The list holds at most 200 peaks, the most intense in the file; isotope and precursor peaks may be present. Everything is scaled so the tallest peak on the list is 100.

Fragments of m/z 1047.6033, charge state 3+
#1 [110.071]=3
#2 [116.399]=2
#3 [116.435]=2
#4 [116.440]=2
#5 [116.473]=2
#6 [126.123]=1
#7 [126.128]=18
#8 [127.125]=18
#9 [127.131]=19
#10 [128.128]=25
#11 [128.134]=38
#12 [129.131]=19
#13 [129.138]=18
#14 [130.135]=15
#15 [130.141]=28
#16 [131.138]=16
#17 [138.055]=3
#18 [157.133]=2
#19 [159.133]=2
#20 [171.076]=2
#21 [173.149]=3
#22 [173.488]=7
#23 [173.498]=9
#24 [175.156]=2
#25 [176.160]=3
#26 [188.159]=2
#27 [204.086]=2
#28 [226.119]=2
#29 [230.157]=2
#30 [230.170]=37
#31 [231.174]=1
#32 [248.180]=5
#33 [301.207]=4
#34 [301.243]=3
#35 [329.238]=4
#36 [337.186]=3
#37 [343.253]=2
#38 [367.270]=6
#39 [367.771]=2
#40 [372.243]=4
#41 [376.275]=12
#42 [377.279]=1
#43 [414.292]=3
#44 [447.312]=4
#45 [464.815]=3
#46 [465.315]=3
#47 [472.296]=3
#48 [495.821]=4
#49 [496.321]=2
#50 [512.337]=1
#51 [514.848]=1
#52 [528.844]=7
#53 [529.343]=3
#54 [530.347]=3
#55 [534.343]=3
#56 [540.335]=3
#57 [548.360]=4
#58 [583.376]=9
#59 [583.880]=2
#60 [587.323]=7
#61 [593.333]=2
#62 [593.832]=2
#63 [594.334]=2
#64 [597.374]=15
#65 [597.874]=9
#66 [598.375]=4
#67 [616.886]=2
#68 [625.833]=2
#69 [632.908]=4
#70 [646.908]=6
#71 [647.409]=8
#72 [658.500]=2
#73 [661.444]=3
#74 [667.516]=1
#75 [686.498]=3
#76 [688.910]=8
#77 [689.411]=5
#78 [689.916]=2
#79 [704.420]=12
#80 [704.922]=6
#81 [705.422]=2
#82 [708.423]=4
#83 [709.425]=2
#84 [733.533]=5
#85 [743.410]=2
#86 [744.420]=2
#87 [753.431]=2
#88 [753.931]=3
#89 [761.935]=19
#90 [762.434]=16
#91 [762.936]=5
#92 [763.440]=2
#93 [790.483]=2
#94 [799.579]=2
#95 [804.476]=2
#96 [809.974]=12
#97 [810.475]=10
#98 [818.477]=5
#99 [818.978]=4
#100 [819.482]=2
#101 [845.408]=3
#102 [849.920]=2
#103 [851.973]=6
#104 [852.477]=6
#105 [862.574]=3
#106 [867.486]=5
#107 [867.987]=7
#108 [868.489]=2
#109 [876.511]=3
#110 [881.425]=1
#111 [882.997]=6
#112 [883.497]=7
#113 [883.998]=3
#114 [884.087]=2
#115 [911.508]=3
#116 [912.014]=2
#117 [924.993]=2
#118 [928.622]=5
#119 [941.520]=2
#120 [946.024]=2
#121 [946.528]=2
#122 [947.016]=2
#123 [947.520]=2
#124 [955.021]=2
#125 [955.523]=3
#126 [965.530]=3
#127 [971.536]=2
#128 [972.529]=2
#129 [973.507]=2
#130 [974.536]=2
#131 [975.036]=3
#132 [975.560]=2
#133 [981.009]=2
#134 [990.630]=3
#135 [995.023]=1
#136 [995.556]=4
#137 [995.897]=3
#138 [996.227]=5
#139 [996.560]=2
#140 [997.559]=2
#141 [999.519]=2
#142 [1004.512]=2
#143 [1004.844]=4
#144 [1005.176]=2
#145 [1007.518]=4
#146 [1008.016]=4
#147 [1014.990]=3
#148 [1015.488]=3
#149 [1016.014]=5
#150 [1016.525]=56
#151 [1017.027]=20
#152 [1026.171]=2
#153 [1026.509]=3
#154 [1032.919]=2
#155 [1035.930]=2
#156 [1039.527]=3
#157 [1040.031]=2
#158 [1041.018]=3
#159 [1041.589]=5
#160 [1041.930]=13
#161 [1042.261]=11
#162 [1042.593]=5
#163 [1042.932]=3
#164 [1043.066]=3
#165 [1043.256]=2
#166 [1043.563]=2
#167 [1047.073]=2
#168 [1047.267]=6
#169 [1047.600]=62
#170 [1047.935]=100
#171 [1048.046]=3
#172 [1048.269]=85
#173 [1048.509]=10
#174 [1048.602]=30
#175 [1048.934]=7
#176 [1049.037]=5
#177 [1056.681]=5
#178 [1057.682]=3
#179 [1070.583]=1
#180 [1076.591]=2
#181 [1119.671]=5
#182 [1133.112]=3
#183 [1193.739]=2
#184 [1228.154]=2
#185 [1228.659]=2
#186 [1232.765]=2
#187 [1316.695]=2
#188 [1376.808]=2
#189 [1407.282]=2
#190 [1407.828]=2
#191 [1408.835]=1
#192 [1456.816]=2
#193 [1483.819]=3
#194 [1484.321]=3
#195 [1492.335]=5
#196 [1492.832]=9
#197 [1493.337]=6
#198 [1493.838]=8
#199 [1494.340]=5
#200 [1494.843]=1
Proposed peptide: [TMT6plex]-VK[TMT6plex]LEQHVDDLEGSLEQEK[TMT6plex]K[TMT6plex] 0.99
PTMs: a TMT 6/10/11-plex tag on the N-terminus, a TMT 6/10/11-plex tag on K2, a TMT 6/10/11-plex tag on K18 and a TMT 6/10/11-plex tag on K19
Molecular formula: C127[13C]16H238N30[15N]4O43
Mass error: -0.6 ppm
Explained intensity: 69%
Backbone bonds with an ion: 18 of 18
Observed mass: 3139.788 Da
Residues the ladder does not order: none
Peak labels: precursor³⁺ isotope 1047.935, precursor³⁺ 2nd isotope 1048.269, precursor³⁺ 1047.600, tag reporter 128.134, cleaved tag 230.170, precursor³⁺ 3rd isotope 1048.602, tag reporter 130.141, tag reporter 128.128, tag reporter 129.131, b9²⁺ 761.935, tag reporter 127.131, tag reporter 127.125, tag reporter 126.128, tag reporter 129.138, b9²⁺ isotope 762.434, tag reporter 131.138, tag reporter 130.135, b6²⁺ 597.374, precursor-NH3³⁺ 1041.930, y1 376.275, y10²⁺ 809.974, b8²⁺ 704.420, precursor-NH3³⁺ isotope 1042.261, y10²⁺ isotope 810.475, b6²⁺ isotope 597.874, y8²⁺ 688.910, b7²⁺ isotope 647.409, b5²⁺ 528.844, b11²⁺ isotope 883.497, y11²⁺ isotope 867.987, b8²⁺ isotope 704.922, b7²⁺ 646.908, y2²⁺ 367.270, b11²⁺ 882.997, b10²⁺ 818.477, precursor-NH3³⁺ 2nd isotope 1042.593, b5 1056.681, y5 1119.671, precursor-H2O³⁺ 1041.589, b4 928.622, y11²⁺ 867.486, y2 733.533, b9²⁺ 2nd isotope 762.936, y8²⁺ isotope 689.411, y4²⁺ 495.821, b6²⁺ 2nd isotope 598.375, b1 329.238, b10²⁺ isotope 818.978, H immonium 110.071, precursor-NH3³⁺ 3rd isotope 1042.932, b2 686.498, b12²⁺ 911.508, b13²⁺ isotope 955.523, y14²⁺ 1043.066, b5²⁺ isotope 529.343, a1 301.243, y3 862.574, y9²⁺ isotope 753.931, y4 990.630, b11²⁺ 2nd isotope 883.998, y13²⁺ isotope 975.036, b5 isotope 1057.682, y13-H2O²⁺ 965.530, b4²⁺ 464.815, b8²⁺ 2nd isotope 705.422, y9²⁺ 753.431, b3 799.579, y13²⁺ 974.536, b8 1407.828, y6²⁺ 616.886, y8 1376.808, y8²⁺ 2nd isotope 689.916, b13²⁺ 955.021, y14²⁺ isotope 1043.563, y11²⁺ 2nd isotope 868.489, y12²⁺ 924.993, b10²⁺ 2nd isotope 819.482, y17²⁺ isotope 1228.659, b6 1193.739, b13-H2O²⁺ 946.024, b13-H2O²⁺ isotope 946.528, b12²⁺ isotope 912.014, b9²⁺ 3rd isotope 763.440, y17²⁺ 1228.154, y4²⁺ isotope 496.321, y6 1232.765, a2 658.500, y2²⁺ isotope 367.771, y1 isotope 377.279, cleaved tag isotope 231.174, tag reporter 126.123, b8 isotope 1408.835

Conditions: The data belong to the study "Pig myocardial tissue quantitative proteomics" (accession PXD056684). Sample species: Sus scrofa domesticus. The peptides result from digestion with trypsin. The fragmentation method was HCD, and the measurements were made on Orbitrap Fusion.